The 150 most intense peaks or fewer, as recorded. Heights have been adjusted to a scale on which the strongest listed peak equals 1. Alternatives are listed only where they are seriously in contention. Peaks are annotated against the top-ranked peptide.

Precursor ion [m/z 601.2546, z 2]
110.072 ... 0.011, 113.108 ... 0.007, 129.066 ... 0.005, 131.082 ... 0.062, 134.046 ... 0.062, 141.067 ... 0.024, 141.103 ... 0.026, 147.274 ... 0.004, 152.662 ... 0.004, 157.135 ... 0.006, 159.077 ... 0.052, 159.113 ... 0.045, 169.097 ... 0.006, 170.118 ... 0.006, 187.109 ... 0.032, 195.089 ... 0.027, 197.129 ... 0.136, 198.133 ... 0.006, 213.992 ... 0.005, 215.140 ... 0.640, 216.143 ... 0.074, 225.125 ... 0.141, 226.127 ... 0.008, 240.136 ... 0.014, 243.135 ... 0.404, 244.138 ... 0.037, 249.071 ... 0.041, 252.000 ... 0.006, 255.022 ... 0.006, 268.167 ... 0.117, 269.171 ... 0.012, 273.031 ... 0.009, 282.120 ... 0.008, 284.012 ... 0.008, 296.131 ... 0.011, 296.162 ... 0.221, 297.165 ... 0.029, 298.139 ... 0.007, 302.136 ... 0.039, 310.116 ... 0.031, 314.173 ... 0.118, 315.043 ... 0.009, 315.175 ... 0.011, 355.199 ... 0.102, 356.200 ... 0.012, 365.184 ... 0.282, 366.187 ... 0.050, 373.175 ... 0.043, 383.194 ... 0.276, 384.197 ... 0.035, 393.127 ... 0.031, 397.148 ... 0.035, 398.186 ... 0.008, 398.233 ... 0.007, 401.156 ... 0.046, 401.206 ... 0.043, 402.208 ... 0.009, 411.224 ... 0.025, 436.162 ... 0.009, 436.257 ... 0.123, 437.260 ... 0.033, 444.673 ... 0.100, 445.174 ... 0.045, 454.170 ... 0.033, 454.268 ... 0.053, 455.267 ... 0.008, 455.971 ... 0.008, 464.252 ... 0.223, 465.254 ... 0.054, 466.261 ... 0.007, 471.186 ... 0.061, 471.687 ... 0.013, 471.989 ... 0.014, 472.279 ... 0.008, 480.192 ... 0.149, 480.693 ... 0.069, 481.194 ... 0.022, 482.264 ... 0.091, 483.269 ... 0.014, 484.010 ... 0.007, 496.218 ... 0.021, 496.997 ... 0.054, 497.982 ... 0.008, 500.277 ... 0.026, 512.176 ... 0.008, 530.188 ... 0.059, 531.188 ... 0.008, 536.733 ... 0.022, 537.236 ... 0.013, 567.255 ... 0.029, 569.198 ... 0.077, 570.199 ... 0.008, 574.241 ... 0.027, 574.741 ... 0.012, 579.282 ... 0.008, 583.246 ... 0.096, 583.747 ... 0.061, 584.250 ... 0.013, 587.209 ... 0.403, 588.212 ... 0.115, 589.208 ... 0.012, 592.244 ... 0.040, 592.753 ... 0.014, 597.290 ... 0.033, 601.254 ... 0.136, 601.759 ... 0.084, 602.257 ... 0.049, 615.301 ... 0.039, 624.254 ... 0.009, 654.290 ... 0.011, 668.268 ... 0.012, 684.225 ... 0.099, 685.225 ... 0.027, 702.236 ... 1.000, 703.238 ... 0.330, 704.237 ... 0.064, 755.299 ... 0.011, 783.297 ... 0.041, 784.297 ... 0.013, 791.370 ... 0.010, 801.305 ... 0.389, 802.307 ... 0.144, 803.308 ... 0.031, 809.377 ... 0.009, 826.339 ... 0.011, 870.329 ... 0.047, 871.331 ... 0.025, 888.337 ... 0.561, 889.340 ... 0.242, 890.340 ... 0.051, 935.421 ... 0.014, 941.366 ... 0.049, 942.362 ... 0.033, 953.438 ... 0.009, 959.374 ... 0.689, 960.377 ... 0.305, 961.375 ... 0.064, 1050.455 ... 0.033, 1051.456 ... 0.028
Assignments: 134.046 y1 +D, 249.071 y2 +D, 393.127 y4 +SG, 530.188 y5 +H, 587.209 y6 +G, 702.236 y7 +N[+0.9840], 801.305 y8 +V, 401.156 y8²⁺, 888.337 y9 +S, 444.673 y9²⁺, 959.374 y10 +A, 480.192 y10²⁺, 536.733 y11²⁺ +L, 243.135 b2 +EL, 314.173 b3 +A, 401.206 b4 +S, 500.277 b5 +V, 615.301 b6 +N[+0.9840], 809.377 b8 +GH, 953.438 b10 +SG, 512.176 y5-H2O, 569.198 y6-H2O, 684.225 y7-H2O, 783.297 y8-H2O, 870.329 y9-H2O, 436.162 y9-NH3²⁺, 941.366 y10-H2O, 471.186 y10-H2O²⁺, 225.125 b2-H2O, 296.162 b3-H2O, 383.194 b4-H2O, 482.264 b5-H2O, 597.290 b6-H2O, 791.370 b8-H2O, 935.421 b10-H2O, 1050.455 b11-H2O, 215.140 a2, 472.279 a5, 592.244 precursor-H2O²⁺, 601.254 precursor²⁺, 131.082 internal-AS-CO, 141.067 internal-AS-H2O, 159.077 internal-AS, 159.113 internal-SV-CO, 169.097 internal-SV-H2O, 187.109 internal-SV, 195.089 internal-GH, 282.120 internal-GHS, 302.136 internal-SVN[+0.9840], 310.116 internal-N[+0.9840]GH, 373.175 internal-ASVN[+0.9840], 397.148 internal-N[+0.9840]GHS, 110.072 imm H, 216.143 a2 iso1, 226.127 b2-H2O iso1, 244.138 b2 iso1, 297.165 b3-H2O iso1, 315.175 b3 iso1, 384.197 b4-H2O iso1, 402.208 b4 iso1, 445.174 y9²⁺ iso1, 471.687 y10-H2O²⁺ iso1, 480.693 y10²⁺ iso1, 481.194 y10²⁺ iso2, 483.269 b5-H2O iso1, 531.188 y5 iso1, 537.236 y11²⁺ iso1, 570.199 y6-H2O iso1, 588.212 y6 iso1, 601.759 precursor²⁺ iso1, 602.257 precursor²⁺ iso2, 685.225 y7-H2O iso1, 703.238 y7 iso1, 704.237 y7 iso2, 784.297 y8-H2O iso1, 802.307 y8 iso1, 803.308 y8 iso2, 871.331 y9-H2O iso1, 889.340 y9 iso1, 890.340 y9 iso2, 942.362 y10-H2O iso1, 960.377 y10 iso1, 961.375 y10 iso2, 1051.456 b11-H2O iso1
ID: ELASVN[+0.9840]GHSGDD
Match confidence: confident
Modified residues: deamidation on N6 | Monoisotopic mass: 1200.4895 Da | Explained intensity: 82% | Backbone bonds with an ion: 10 of 11 | Observed mass: 1200.495 Da

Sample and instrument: Organism: Homo sapiens. Peptides were fragmented with HCD.